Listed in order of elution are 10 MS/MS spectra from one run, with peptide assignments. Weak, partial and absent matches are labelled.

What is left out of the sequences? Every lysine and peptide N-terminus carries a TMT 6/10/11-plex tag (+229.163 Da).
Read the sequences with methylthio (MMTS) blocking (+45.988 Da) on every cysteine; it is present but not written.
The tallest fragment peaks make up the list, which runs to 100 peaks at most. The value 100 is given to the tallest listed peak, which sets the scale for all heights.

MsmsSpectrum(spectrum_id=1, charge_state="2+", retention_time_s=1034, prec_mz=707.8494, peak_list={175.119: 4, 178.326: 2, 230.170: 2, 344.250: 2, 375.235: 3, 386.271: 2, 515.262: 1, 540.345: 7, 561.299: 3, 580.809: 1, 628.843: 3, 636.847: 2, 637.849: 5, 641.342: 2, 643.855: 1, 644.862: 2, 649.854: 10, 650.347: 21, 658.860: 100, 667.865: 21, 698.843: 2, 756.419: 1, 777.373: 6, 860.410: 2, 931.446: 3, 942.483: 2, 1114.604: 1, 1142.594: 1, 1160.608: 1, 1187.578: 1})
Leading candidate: RAT[Phospho]SEGESLR
Reliability: secure, 98%
Monoisotopic mass: 1413.6816 Da | Precursor error: +1.9 ppm | Cleavages seen: 5 of 9 | Protein match: Striated muscle-specific serine/threonine-protein kinase (Speg, Q62407) | Neutral mass: 1413.684 Da
Peak identities:
m/z 175.119: y1
m/z 375.235: y3
m/z 561.299: y5
m/z 777.373: y7
m/z 386.271: b1
m/z 860.410: y8-98
m/z 931.446: y9-98
m/z 540.345: b3-98
m/z 756.419: b5-98
m/z 942.483: b7-98
m/z 515.262: b8-98^2+
m/z 1142.594: b9-98
m/z 658.860: precursor-98^2+
m/z 698.843: precursor-18^2+
m/z 230.170: whole tag

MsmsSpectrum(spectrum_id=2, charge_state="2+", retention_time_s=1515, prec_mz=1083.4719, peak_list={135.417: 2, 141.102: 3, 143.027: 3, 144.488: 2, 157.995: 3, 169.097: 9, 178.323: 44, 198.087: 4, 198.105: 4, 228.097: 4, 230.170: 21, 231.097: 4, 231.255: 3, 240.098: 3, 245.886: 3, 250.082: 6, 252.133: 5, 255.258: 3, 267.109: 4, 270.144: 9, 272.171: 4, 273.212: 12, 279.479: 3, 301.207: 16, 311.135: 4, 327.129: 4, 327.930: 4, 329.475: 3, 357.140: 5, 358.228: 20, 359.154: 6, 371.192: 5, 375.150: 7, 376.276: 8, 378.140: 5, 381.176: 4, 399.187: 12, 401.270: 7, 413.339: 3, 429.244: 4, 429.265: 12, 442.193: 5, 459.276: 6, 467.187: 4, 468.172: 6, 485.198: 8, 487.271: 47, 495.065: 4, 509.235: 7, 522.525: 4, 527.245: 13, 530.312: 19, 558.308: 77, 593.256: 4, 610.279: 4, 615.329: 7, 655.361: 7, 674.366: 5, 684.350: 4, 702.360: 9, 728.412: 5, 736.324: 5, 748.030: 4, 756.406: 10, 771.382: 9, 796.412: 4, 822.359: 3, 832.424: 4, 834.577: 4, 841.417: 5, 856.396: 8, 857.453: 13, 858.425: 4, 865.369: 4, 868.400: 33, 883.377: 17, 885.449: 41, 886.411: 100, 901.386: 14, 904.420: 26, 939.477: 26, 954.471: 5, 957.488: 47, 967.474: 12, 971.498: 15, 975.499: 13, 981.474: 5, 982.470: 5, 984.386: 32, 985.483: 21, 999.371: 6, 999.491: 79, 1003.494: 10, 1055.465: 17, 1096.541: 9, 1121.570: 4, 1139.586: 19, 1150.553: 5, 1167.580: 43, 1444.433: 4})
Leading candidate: AGEAPTENPAPATEQS[Phospho]SAE
Reliability: uncertain, 50%
Alternatives: AGEAPTENPAPATEQSS[Phospho]AE (outside chance, 35%); AGEAPTENPAPAT[Phospho]EQSSAE (outside chance, 10%)
Protein match: Y-box-binding protein 3 (Ybx3, Q9JKB3) | Neutral mass: 2164.929 Da
Peak identities under the best match:
m/z 999.371: y9
m/z 301.207: b1
m/z 358.228: b2
m/z 487.271: b3
m/z 558.308: b4
m/z 655.361: b5
m/z 756.406: b6
m/z 885.449: b7
m/z 999.491: b8
m/z 1096.541: b9
m/z 1167.580: b10
m/z 375.150: y4-98
m/z 901.386: y9-98
m/z 981.474: b8-18
m/z 982.470: b8-17
m/z 1150.553: b10-17
m/z 273.212: a1
m/z 459.276: a3
m/z 530.312: a4
m/z 728.412: a6
m/z 857.453: a7
m/z 971.498: a8
m/z 1139.586: a10
m/z 252.133: internal APT-18
m/z 270.144: internal APT
m/z 359.154: internal TEQ
m/z 399.187: internal EAPT
m/z 442.193: internal PTEN
m/z 527.245: internal PATEQ
m/z 610.279: internal PTENPA
m/z 230.170: whole tag

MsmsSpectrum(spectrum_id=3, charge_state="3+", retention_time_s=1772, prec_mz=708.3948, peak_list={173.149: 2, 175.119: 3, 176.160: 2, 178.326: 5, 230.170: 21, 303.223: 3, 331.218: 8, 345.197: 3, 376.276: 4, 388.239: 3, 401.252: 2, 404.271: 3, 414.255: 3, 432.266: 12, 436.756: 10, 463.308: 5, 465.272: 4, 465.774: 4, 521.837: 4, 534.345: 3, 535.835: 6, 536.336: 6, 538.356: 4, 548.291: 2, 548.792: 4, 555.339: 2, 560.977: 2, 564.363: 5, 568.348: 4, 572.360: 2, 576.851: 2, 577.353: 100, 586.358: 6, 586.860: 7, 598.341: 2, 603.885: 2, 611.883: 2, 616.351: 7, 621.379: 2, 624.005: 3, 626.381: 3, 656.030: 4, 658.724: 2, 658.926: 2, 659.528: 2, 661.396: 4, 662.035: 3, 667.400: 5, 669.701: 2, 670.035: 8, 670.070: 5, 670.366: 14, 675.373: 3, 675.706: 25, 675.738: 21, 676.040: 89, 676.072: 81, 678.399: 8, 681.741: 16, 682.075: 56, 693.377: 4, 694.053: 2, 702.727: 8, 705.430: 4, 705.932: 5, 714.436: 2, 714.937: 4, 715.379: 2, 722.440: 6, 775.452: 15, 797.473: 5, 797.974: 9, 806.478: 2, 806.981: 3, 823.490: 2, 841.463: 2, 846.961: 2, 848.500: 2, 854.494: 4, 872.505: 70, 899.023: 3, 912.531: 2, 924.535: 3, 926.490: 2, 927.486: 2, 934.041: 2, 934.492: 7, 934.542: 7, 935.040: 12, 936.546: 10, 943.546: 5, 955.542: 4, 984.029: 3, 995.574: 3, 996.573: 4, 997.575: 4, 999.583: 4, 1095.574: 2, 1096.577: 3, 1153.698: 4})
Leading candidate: TTPSPKT[Phospho]PPGSASK
Reliability: secure, 99%
Monoisotopic mass: 2122.1644 Da | Precursor error: -0.8 ppm | Cleavages seen: 11 of 13 | Protein match: Microtubule-associated protein (Mapt, B1AQW2) | Neutral mass: 2122.163 Da
Peak identities:
m/z 376.276: y1
m/z 463.308: y2
m/z 534.345: y3
m/z 621.379: y4
m/z 678.399: y5
m/z 775.452: y6
m/z 872.505: y7
m/z 436.756: y7^2+
m/z 331.218: b1
m/z 432.266: b2
m/z 616.351: b4
m/z 535.835: b6^2+
m/z 854.494: y7-18
m/z 955.542: y8-98
m/z 705.430: y10-98^2+
m/z 797.473: y12-98^2+
m/z 414.255: b2-18
m/z 598.341: b4-18
m/z 1153.698: b7-98
m/z 577.353: b7-98^2+
m/z 303.223: a1
m/z 404.271: a2
m/z 675.738: precursor-98^3+
m/z 702.727: precursor-17^3+
m/z 230.170: whole tag
m/z 536.336: b6^2+ iso1
m/z 705.932: y10-98^2+ iso1
m/z 797.974: y12-98^2+ iso1

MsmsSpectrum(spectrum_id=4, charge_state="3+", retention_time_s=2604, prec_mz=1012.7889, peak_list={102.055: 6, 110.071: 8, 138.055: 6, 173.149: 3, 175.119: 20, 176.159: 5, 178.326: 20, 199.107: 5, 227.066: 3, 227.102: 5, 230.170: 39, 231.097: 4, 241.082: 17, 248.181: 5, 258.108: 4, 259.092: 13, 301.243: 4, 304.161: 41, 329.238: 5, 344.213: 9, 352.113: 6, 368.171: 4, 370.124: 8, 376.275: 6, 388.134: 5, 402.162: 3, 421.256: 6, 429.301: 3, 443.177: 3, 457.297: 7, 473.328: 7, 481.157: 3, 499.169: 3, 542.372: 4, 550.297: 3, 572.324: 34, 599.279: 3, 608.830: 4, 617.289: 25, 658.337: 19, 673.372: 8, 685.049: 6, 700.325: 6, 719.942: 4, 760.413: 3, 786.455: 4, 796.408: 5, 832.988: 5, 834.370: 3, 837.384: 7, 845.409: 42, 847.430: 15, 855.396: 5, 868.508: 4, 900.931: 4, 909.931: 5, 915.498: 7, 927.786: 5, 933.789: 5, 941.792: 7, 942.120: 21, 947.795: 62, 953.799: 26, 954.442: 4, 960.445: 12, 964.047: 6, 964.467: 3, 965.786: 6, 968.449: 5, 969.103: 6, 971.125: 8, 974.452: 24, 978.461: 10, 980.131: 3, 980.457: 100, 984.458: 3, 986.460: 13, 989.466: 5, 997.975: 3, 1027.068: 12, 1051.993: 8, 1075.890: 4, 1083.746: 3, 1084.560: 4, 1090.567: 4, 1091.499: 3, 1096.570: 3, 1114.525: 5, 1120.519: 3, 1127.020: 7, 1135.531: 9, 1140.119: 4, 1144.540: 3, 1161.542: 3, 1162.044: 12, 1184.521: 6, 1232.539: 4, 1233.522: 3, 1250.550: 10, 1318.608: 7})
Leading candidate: NLSELEREDSTANEHFHT[Phospho]PTDER
Reliability: secure, 98%
Monoisotopic mass: 3035.3461 Da | Precursor error: -0.4 ppm | Cleavages seen: 9 of 22 | Neutral mass: 3035.345 Da
Peak identities:
m/z 175.119: y1
m/z 304.161: y2
m/z 617.289: y5
m/z 344.213: b1
m/z 457.297: b2
m/z 673.372: b4
m/z 786.455: b5
m/z 915.498: b6
m/z 658.337: b9^2+
m/z 402.162: y3-17
m/z 599.279: y5-18
m/z 700.325: y6-98
m/z 837.384: y7-98
m/z 984.458: y8-98
m/z 1250.550: y10-98
m/z 900.931: b14-17^2+
m/z 1161.542: b18-98^2+
m/z 429.301: a2
m/z 980.131: precursor-98^3+
m/z 102.055: imm. E
m/z 110.071: imm. H
m/z 230.170: whole tag

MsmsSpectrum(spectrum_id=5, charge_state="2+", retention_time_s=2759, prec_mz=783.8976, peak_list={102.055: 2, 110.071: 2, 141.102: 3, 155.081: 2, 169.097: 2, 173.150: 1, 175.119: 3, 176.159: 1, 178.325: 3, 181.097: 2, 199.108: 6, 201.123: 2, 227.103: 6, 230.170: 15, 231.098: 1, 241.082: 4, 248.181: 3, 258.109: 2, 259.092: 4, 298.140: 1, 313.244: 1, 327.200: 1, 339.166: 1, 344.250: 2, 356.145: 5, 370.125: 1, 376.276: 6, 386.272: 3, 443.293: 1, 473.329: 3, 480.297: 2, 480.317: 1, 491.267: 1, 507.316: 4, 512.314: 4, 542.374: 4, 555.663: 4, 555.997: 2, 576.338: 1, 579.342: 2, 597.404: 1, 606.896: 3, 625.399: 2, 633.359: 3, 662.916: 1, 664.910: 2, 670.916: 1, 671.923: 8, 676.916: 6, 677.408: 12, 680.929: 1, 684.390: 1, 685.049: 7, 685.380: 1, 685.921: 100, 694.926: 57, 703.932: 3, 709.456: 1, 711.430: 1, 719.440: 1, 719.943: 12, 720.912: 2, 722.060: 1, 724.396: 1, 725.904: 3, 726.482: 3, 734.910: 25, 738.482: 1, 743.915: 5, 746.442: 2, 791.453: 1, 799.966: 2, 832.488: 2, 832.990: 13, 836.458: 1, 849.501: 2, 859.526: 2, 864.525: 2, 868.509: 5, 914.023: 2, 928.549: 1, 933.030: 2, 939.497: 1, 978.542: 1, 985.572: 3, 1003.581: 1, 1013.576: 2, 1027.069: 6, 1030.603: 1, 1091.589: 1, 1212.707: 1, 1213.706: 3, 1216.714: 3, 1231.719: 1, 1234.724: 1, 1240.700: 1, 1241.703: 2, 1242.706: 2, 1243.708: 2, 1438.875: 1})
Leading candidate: RGS[Phospho]LLGS[Phospho]MK
Reliability: probable, 90%
Monoisotopic mass: 1565.7808 Da | Precursor error: -0.1 ppm | Cleavages seen: 5 of 8 | Protein match: Junctophilin-1 (Jph1, Q9ET80) | Neutral mass: 1565.781 Da
Peak identities:
m/z 376.276: y1
m/z 507.316: y2
m/z 386.272: b1
m/z 443.293: b2
m/z 836.458: b5
m/z 576.338: y3-98
m/z 633.359: y4-98
m/z 746.442: y5-98
m/z 859.526: y6-98
m/z 939.497: y6-18
m/z 512.314: b3-98
m/z 625.399: b4-98
m/z 738.482: b5-98
m/z 734.910: precursor-98^2+
m/z 230.170: whole tag

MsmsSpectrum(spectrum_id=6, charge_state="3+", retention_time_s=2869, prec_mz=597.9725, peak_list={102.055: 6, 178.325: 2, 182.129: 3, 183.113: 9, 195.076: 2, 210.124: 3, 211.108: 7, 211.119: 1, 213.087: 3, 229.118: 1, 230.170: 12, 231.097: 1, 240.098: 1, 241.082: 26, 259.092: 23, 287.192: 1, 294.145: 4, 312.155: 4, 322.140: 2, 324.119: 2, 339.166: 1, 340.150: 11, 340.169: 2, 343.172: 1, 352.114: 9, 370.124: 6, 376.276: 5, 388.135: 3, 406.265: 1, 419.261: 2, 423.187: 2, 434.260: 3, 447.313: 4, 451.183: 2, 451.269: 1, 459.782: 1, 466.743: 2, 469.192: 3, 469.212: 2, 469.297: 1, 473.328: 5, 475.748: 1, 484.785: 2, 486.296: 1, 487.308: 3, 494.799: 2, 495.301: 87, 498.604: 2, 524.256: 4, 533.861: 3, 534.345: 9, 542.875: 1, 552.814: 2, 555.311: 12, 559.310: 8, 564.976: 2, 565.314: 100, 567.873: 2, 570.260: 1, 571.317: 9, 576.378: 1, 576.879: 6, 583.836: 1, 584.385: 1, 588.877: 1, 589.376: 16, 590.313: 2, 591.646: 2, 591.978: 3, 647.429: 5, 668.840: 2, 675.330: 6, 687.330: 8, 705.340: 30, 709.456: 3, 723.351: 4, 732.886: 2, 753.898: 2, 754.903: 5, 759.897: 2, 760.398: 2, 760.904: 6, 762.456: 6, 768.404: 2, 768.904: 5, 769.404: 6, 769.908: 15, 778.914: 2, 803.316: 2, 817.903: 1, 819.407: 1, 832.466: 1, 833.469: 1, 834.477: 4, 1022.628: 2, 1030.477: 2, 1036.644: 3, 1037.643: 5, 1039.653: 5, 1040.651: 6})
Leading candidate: GFS[Phospho]SDARDLSAK
Reliability: uncertain, 55%
Alternatives: GFSS[Phospho]DARDLSAK (uncertain, 40%)
Protein match: Parvalbumin alpha (Pvalb, P32848) | Neutral mass: 1790.896 Da
Peak identities under the best match:
m/z 376.276: y1
m/z 447.313: y2
m/z 534.345: y3
m/z 647.429: y4
m/z 762.456: y5
m/z 459.782: y6^2+
m/z 495.301: y7^2+
m/z 552.814: y8^2+
m/z 287.192: b1
m/z 434.260: b2
m/z 803.316: b5
m/z 451.269: y6-17^2+
m/z 486.296: y7-18^2+
m/z 590.313: b4-98
m/z 705.340: b5-98
m/z 466.743: b7-98^2+
m/z 524.256: b8-98^2+
m/z 406.265: a2
m/z 565.314: precursor-98^3+
m/z 229.118: internal DL
m/z 343.172: internal DAR
m/z 230.170: whole tag

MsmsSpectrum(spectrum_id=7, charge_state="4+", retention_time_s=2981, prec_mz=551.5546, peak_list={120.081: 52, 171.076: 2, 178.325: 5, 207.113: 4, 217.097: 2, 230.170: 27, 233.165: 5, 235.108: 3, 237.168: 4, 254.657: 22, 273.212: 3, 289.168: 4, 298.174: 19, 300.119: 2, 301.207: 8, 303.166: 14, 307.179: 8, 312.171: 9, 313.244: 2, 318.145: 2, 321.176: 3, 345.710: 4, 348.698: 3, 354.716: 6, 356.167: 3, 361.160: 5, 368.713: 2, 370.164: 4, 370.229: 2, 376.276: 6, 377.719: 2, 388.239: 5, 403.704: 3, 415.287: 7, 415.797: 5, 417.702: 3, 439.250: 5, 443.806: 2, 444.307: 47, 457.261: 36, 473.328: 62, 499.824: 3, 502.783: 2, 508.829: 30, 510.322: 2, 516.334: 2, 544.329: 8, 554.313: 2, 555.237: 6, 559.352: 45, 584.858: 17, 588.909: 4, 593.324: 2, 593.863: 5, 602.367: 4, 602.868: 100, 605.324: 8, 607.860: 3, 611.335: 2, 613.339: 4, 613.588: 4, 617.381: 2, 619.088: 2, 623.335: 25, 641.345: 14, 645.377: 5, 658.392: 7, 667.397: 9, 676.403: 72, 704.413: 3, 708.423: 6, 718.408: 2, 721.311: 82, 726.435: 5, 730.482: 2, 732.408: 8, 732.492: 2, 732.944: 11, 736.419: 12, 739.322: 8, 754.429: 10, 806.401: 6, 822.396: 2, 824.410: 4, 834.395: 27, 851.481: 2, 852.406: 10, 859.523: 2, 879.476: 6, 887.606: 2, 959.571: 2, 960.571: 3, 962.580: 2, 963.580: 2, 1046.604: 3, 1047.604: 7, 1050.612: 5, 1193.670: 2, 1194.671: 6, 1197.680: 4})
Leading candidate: ASS[Phospho]PSLFSTEGKPK
Reliability: secure, 98%
Monoisotopic mass: 2202.1906 Da | Precursor error: -0.6 ppm | Cleavages seen: 12 of 13 | Protein match: SH3 domain-containing kinase-binding protein 1 (Sh3kbp1, Q8R550) | Neutral mass: 2202.189 Da
Peak identities:
m/z 376.276: y1
m/z 473.328: y2
m/z 237.168: y2^2+
m/z 415.797: y3^2+
m/z 887.606: y4
m/z 444.307: y4^2+
m/z 508.829: y5^2+
m/z 559.352: y6^2+
m/z 602.868: y7^2+
m/z 676.403: y8^2+
m/z 732.944: y9^2+
m/z 301.207: b1
m/z 388.239: b2
m/z 555.237: b3
m/z 739.322: b5
m/z 852.406: b6
m/z 499.824: y5-18^2+
m/z 593.863: y7-18^2+
m/z 667.397: y8-18^2+
m/z 370.229: b2-18
m/z 457.261: b3-98
m/z 554.313: b4-98
m/z 641.345: b5-98
m/z 721.311: b5-18
m/z 754.429: b6-98
m/z 834.395: b6-18
m/z 273.212: a1
m/z 824.410: a6
m/z 207.113: internal FS-28
m/z 217.097: internal FS-18
m/z 235.108: internal FS
m/z 298.174: internal PSL
m/z 415.287: internal GK
m/z 544.329: internal EGK
m/z 645.377: internal TEGK
m/z 120.081: imm. F
m/z 230.170: whole tag

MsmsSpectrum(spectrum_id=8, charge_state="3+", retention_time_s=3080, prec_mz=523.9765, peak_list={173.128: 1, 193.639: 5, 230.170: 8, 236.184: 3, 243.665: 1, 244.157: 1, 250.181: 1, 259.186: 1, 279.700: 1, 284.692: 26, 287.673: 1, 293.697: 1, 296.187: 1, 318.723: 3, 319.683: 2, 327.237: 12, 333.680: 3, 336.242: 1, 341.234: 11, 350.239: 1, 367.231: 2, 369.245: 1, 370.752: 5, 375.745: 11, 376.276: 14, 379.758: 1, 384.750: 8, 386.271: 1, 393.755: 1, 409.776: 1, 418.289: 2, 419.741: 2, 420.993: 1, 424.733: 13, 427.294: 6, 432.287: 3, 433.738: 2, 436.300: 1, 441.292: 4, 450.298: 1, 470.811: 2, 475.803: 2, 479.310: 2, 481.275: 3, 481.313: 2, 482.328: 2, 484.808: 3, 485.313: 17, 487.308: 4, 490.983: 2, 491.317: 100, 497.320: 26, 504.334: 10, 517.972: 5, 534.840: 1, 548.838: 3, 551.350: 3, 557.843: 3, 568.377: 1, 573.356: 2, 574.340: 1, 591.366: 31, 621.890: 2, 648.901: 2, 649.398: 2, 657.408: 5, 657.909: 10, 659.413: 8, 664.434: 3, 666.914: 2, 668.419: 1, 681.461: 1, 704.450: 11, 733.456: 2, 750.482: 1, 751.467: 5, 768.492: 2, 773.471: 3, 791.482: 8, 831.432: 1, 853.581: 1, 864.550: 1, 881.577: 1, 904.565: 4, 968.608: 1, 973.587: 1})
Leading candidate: RLS[Phospho]LSLSQK
Reliability: secure, 99%
Monoisotopic mass: 1568.9057 Da | Precursor error: +1.3 ppm | Cleavages seen: 8 of 8 | Protein match: Striated muscle-specific serine/threonine-protein kinase (Speg, Q62407) | Neutral mass: 1568.908 Da
Peak identities:
m/z 376.276: y1
m/z 504.334: y2
m/z 591.366: y3
m/z 296.187: y3^2+
m/z 704.450: y4
m/z 791.482: y5
m/z 904.565: y6
m/z 386.271: b1
m/z 193.639: b1^2+
m/z 250.181: b2^2+
m/z 333.680: b3^2+
m/z 433.738: b5^2+
m/z 487.308: y2-17
m/z 244.157: y2-17^2+
m/z 573.356: y3-18
m/z 574.340: y3-17
m/z 287.673: y3-17^2+
m/z 773.471: y5-18
m/z 973.587: y7-98
m/z 482.328: b2-17
m/z 568.377: b3-98
m/z 284.692: b3-98^2+
m/z 681.461: b4-98
m/z 341.234: b4-98^2+
m/z 768.492: b5-98
m/z 384.750: b5-98^2+
m/z 424.733: b5-18^2+
m/z 881.577: b6-98
m/z 441.292: b6-98^2+
m/z 481.275: b6-18^2+
m/z 968.608: b7-98
m/z 484.808: b7-98^2+
m/z 548.838: b8-98^2+
m/z 491.317: precursor-98^3+
m/z 517.972: precursor-18^3+
m/z 230.170: whole tag

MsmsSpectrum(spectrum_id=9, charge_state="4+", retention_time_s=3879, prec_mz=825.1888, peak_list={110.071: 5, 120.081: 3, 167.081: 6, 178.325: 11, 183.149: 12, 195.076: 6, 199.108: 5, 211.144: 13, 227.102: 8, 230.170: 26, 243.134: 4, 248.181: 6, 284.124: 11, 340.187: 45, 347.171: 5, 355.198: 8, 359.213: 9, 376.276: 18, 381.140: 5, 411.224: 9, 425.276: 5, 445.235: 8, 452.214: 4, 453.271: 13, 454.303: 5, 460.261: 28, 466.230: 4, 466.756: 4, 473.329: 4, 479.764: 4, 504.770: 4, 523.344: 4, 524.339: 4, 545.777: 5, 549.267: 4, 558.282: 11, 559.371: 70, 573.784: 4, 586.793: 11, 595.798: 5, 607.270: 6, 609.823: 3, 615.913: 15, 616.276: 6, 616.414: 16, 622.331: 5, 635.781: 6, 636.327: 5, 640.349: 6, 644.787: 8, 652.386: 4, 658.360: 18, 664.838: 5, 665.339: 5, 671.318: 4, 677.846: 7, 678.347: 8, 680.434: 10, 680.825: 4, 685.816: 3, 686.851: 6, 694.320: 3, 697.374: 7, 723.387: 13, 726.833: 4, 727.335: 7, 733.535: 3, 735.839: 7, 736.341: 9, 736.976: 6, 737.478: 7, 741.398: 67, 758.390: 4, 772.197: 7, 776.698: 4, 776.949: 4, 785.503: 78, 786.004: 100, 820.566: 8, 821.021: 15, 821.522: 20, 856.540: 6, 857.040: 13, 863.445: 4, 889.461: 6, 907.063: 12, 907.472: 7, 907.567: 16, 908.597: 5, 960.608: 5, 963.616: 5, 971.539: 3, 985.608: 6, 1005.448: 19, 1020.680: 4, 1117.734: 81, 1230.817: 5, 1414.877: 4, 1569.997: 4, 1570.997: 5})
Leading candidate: ETPTT[Phospho]PS[Phospho]PEGVTAAPLEIPISSKK
Reliability: secure, 98%
Monoisotopic mass: 3296.7166 Da | Precursor error: +2.9 ppm | Cleavages seen: 16 of 23 | Protein match: Nascent polypeptide-associated complex subunit alpha, muscle-specific form (Naca, P70670) | Neutral mass: 3296.726 Da
Peak identities:
m/z 376.276: y1
m/z 733.535: y2
m/z 820.566: y3
m/z 454.303: y4^2+
m/z 1020.680: y5
m/z 1117.734: y6
m/z 559.371: y6^2+
m/z 1230.817: y7
m/z 615.913: y7^2+
m/z 680.434: y8^2+
m/z 736.976: y9^2+
m/z 1569.997: y10
m/z 785.503: y10^2+
m/z 821.021: y11^2+
m/z 856.540: y12^2+
m/z 907.063: y13^2+
m/z 359.213: b1
m/z 460.261: b2
m/z 658.360: b4
m/z 640.349: b4-18
m/z 741.398: b5-98
m/z 1005.448: b7-98
m/z 183.149: internal PL-28
m/z 199.108: internal TP
m/z 211.144: internal PL
m/z 227.102: internal PE
m/z 243.134: internal LE
m/z 284.124: internal PEG
m/z 340.187: internal PLE
m/z 411.224: internal APLE
m/z 453.271: internal PLEI
m/z 230.170: whole tag
m/z 616.414: y7^2+ iso1
m/z 737.478: y9^2+ iso1
m/z 786.004: y10^2+ iso1
m/z 821.522: y11^2+ iso1
m/z 907.567: y13^2+ iso1
m/z 1570.997: y10 iso1

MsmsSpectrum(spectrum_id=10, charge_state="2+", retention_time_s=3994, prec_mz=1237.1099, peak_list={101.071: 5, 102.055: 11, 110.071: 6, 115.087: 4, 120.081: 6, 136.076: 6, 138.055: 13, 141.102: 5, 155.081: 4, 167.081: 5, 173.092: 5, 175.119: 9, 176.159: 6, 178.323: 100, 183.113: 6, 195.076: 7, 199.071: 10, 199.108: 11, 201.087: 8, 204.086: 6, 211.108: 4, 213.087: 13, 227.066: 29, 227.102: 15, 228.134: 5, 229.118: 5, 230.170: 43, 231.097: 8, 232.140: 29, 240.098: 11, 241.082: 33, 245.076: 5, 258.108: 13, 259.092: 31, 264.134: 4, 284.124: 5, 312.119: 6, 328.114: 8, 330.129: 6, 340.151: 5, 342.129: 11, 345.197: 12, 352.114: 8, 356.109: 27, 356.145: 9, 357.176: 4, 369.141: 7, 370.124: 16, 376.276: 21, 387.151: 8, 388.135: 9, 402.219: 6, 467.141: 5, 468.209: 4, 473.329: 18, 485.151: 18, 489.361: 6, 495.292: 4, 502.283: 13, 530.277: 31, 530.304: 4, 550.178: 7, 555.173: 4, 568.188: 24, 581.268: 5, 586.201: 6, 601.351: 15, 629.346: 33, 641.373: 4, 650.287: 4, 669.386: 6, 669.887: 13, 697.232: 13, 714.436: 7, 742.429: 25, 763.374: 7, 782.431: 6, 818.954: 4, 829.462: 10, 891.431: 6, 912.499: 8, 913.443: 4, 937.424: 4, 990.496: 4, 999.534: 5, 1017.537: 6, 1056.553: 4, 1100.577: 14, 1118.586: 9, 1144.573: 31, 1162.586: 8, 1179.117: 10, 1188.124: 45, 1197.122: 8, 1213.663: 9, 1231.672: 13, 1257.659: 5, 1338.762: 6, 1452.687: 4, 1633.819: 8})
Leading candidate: DGQVISTSTLPGVQIS[Phospho]FSDGR
Reliability: probable, 90%
Alternatives: DGQVISTSTLPGVQISFS[Phospho]DGR (outside chance, 5%)
Monoisotopic mass: 2472.2100 Da | Precursor error: -1.9 ppm | Cleavages seen: 12 of 20 | Protein match: Titin (Ttn, A2ASS6) | Neutral mass: 2472.205 Da
Peak identities under the best match:
m/z 175.119: y1
m/z 232.140: y2
m/z 581.268: y5
m/z 345.197: b1
m/z 402.219: b2
m/z 530.277: b3
m/z 629.346: b4
m/z 742.429: b5
m/z 829.462: b6
m/z 1017.537: b8
m/z 1118.586: b9
m/z 1231.672: b10
m/z 650.287: y6-98
m/z 763.374: y7-98
m/z 891.431: y8-98
m/z 990.496: y9-98
m/z 1144.573: y11-98
m/z 1257.659: y12-98
m/z 1633.819: y16-98
m/z 912.499: b7-18
m/z 999.534: b8-18
m/z 1100.577: b9-18
m/z 1213.663: b10-18
m/z 502.283: a3
m/z 601.351: a4
m/z 714.436: a5
m/z 1188.124: precursor-98^2+
m/z 495.292: internal PGVQI
m/z 101.071: imm. Q
m/z 120.081: imm. F
m/z 230.170: whole tag

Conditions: Derived from Mus musculus. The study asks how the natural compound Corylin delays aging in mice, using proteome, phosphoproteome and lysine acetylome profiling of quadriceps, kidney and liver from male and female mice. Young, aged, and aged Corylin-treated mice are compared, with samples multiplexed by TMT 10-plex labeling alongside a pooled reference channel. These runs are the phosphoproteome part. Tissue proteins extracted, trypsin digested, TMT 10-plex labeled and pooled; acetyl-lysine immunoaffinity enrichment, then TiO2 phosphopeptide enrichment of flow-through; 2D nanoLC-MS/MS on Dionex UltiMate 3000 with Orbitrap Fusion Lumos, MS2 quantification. The sample: strain: C57BL/6J; material: quadriceps muscle; extract: TiO2 phosphopeptide enrichment (acetyl-lysine flow-through); sex: male; mixed groups: young, aged, aged + Corylin, pooled reference. Proteolytic enzyme: trypsin. Which instrument? Orbitrap Fusion Lumos.